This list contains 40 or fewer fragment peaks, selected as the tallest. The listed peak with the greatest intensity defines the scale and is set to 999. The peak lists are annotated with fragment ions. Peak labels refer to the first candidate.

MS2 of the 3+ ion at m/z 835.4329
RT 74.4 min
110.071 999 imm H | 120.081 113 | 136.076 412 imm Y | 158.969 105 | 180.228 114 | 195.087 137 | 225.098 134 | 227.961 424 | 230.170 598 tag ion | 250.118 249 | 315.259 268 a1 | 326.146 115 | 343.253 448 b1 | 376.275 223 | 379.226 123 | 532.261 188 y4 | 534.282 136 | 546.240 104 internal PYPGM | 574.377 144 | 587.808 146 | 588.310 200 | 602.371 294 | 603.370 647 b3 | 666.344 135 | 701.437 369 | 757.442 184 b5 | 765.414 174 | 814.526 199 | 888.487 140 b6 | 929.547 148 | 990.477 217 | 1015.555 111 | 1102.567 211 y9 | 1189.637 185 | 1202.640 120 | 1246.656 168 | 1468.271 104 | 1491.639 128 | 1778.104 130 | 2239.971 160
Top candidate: [TMT6plex]-IPYPGMTNAEVLTQVEHGYR (fairly confident, 90%)
Calculated monoisotopic mass: 2503.2732 Da
Mass error: +1.5 ppm
Taxon: Drosophila melanogaster
Neutral mass: 2503.277 Da
Order not fixed by the main ion series: P2-Y3, P4-G5, T7-V11, L12-E16, H17-R20

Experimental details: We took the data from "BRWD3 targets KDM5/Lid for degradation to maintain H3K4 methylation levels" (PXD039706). Sample species: Drosophila melanogaster. Digestion of the proteins employed trypsin. Precursors were fragmented using HCD; instrument: Orbitrap Fusion.